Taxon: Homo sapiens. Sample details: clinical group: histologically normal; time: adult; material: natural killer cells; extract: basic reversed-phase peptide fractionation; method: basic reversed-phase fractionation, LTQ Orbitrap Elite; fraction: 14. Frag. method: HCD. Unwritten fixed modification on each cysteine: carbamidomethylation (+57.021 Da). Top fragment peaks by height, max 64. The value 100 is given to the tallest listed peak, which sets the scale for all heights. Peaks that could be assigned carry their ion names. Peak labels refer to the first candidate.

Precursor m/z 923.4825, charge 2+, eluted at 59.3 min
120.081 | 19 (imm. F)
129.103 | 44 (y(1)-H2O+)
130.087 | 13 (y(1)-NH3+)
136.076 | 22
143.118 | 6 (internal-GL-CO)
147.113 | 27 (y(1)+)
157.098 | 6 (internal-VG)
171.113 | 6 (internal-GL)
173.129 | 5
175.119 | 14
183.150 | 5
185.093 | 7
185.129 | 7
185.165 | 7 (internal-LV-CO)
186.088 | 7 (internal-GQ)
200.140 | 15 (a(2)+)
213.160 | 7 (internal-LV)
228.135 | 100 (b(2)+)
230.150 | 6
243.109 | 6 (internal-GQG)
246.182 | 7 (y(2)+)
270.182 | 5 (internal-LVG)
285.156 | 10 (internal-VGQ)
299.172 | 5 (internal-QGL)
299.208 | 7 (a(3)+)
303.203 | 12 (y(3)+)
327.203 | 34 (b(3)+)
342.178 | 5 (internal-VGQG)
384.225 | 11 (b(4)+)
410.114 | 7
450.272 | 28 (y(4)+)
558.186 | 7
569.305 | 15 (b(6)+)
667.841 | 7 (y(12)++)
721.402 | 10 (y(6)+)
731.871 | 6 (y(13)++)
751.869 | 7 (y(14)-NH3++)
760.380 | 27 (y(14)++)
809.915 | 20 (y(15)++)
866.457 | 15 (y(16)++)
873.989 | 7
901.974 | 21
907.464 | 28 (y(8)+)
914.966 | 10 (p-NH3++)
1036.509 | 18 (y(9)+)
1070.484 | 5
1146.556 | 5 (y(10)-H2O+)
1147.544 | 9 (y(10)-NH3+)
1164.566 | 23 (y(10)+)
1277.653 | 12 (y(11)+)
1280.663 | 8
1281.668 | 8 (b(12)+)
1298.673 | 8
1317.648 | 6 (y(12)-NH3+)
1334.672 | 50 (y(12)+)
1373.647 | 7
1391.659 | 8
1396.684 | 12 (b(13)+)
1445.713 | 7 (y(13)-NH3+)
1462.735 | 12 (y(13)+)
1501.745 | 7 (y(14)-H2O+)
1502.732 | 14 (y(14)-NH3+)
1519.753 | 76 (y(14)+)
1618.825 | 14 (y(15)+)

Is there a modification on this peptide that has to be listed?
Yes, this peptide has carbamylation on the N-terminus.

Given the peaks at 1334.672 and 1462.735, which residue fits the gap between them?
Gap: 128.063 | Match: glutamine (Q) | Residue mass: 128.059

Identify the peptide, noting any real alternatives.
1) (+43.01)-ALVGQGLQEGERDFGVK - 99%

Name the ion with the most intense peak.
m/z 228.135 represents b(2)+, namely the first 2 residues (AL), charge 1+.

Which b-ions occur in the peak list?
b2, b3, b4, b6, b12 and b13.

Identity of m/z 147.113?
m/z 147.113: y(1)+, the last residue (K), charge 1+.